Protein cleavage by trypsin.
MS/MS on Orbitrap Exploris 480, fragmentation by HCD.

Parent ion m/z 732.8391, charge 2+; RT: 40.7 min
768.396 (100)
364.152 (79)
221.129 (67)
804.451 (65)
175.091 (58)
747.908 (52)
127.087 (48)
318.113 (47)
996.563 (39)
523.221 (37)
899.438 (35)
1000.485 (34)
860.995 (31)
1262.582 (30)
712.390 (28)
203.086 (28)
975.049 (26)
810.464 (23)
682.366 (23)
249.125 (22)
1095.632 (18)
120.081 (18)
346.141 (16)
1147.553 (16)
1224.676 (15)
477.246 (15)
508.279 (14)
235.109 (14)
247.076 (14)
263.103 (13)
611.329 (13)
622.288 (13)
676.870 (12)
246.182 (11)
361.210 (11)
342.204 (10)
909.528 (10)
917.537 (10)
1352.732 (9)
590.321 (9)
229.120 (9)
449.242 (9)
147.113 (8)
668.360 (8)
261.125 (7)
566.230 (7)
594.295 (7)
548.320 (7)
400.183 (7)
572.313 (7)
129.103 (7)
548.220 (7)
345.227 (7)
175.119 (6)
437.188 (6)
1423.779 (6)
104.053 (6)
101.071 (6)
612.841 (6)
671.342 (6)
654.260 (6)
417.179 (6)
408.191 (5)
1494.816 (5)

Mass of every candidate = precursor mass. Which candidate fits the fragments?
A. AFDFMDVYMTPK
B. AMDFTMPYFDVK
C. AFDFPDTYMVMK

Choice B, AMDFTMPYFDVK. Match counts for b and y ions: 1 for A, 13 for B and 1 for C.

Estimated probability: 99%
Labelled peaks: 104.05 is immonium M | 120.08 is immonium F | 129.10 is y1-H2O+ | 147.11 is y1+ | 175.09 is a2+ | 203.09 is b2+ | 246.18 is y2+ | 318.11 is b3+ | 361.21 is y3+ | 408.19 is PYF internal | 508.28 is y4+ | 523.22 is PYFD internal | 548.22 is b5-H2O+ | 566.23 is b5+ | 622.29 is PYFDV internal | 671.34 is y5+ | 768.40 is y6+ | 899.44 is y7+ | 1000.49 is y8+ | 1147.55 is y9+ | 1262.58 is y10+
Probably mixed in: TFDLLLAAQEVSVKAHEAVR, charge 3, m/z 733.08; its peaks: 175.12 is y1+ | 249.13 is b2+ | 345.23 is y3+ | 364.15 is b3+ | 590.32 is b5+ | 611.33 is y5+ | 682.37 is y6+ | 810.46 is y7+ | 909.53 is y8+ | 996.56 is y9+ | 1095.63 is y10+ | 1224.68 is y11+ | 1352.73 is y12+ | 1423.78 is y13+ | 1494.82 is y14+